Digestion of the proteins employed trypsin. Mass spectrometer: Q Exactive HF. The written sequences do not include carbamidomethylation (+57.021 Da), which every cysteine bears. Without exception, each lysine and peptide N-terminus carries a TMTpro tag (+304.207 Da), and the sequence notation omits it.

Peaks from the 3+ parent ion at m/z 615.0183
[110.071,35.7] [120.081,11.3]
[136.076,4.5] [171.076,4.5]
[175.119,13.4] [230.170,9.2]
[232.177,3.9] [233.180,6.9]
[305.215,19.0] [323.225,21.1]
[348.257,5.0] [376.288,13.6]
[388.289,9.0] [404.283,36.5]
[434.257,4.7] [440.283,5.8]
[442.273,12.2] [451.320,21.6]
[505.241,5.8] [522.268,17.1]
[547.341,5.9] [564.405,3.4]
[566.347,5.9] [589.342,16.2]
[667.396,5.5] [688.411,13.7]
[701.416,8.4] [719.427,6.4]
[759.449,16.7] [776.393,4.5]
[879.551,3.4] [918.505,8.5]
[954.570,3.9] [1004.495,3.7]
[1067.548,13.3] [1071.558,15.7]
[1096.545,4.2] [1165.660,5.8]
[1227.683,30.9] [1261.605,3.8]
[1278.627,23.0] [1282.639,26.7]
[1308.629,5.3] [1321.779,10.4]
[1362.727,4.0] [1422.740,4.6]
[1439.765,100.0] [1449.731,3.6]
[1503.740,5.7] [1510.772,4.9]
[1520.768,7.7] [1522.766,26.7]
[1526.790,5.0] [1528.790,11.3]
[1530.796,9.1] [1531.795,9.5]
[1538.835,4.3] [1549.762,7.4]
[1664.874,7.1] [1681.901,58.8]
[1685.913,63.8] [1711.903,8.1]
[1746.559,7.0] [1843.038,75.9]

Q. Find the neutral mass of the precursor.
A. Computed: 1842.033 Da. Method: (m/z − 1.00728) × 3.

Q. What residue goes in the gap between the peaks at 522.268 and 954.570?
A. Between the peaks lies a gap of 432.302, matching lysine (K) with a TMTpro tag, for which the residue mass is 432.302.

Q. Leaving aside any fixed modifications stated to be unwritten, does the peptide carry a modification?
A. Modifications to report: none.

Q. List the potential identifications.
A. VPDCIKPSYR
Certainty: confident, 99%

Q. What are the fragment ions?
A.
136.08 imm. Y
175.12 y1
305.22 whole tag
376.29 a1
404.28 b1
505.24 y4-17
522.27 y4
776.39 b4
918.51 int. PDCIK
954.57 y5
1227.68 y7
1321.78 b6
1422.74 y9-17
1439.77 y9
1843.04 p